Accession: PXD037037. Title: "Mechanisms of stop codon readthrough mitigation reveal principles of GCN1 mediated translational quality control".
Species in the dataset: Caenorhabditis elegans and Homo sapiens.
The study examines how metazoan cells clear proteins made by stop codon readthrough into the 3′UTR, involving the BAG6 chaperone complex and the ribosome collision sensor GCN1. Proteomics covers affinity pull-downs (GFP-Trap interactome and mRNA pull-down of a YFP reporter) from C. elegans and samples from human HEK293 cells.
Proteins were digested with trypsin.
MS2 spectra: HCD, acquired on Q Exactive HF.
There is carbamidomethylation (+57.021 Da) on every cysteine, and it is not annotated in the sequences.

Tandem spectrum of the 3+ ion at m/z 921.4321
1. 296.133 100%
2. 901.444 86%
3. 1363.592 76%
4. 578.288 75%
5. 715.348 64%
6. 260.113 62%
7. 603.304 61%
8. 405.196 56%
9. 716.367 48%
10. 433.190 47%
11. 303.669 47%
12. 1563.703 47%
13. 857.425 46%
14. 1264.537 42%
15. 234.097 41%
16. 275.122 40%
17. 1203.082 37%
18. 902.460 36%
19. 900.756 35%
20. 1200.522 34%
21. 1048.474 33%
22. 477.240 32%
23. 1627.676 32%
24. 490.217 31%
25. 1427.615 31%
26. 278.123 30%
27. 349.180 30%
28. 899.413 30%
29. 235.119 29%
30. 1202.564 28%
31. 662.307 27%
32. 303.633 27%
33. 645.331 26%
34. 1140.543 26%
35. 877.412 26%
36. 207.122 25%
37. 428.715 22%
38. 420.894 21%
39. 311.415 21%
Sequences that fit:
1. GTHHGLLANPHSIYSEM(ox)WHTQSSR (confident)
Chemical formula: C119H176N38O37S
Calculated mass: 2761.2779 Da
Precursor error: -1.3 ppm
Bond coverage: 12 of 23
Order not fixed by the main ion series: G1-H3, L7-I13, S15-E16, S22-R24
Marked peaks: 349.180 = y3, 477.240 = y4, 578.288 = y5, 715.348 = y6, 901.444 = y7, 1048.474 = y8, 1264.537 = y10, 1427.615 = y11, 296.133 = b3, 433.190 = b4, 490.217 = b5, 603.304 = b6, 278.123 = b3-H2O, 405.196 = a4, 207.122 = int. PH-CO, 235.119 = int. PH